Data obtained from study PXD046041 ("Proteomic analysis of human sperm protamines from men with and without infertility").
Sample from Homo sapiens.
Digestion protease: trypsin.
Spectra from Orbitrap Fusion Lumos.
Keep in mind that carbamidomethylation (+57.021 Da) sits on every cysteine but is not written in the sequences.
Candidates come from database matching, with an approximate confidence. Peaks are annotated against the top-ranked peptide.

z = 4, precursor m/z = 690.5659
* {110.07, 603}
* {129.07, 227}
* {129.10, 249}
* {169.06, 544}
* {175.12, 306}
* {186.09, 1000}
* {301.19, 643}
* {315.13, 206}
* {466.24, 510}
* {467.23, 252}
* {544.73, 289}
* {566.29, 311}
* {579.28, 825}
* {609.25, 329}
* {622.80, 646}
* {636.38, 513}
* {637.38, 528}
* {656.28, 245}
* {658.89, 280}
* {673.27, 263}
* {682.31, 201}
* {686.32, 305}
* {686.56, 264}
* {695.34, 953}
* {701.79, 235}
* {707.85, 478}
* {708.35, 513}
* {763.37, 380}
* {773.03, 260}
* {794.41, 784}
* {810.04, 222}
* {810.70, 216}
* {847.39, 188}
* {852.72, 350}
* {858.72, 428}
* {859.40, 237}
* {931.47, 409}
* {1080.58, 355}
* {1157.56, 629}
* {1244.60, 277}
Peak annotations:
  110.07 Imm-H
  169.06 b2-NH3
  175.12 y1
  186.09 b2
  315.13 b3
  466.24 y7²⁺
  467.23 y3
  544.73 b10²⁺
  566.29 y4
  579.28 y9²⁺
  609.25 b11²⁺
  622.80 y10²⁺
  673.27 b12²⁺
  686.32 parent-NH3⁴⁺
  686.56 parent-NH3⁴⁺ iso1
  695.34 y5
  701.79 b13²⁺
  707.85 y12²⁺
  763.37 y13-NH3²⁺
  773.03 y20³⁺
  794.41 y6
  858.72 y22³⁺
  931.47 y7
  1157.56 y9
  1244.60 y10
Hits: {"GQEQGHHGQEEQGLSPEHVEVYER": "confident"}
Precursor error: +0.5 ppm
Intensity explained: 70%
Cleavages seen: 15 of 23
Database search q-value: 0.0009
Taxon: Homo sapiens
Neutral mass: 2758.234 Da
Cleavage: one end was not made by the enzyme
Stretches of unproven order: G1-Q2, G5-E10, P16-E17, Y22-E23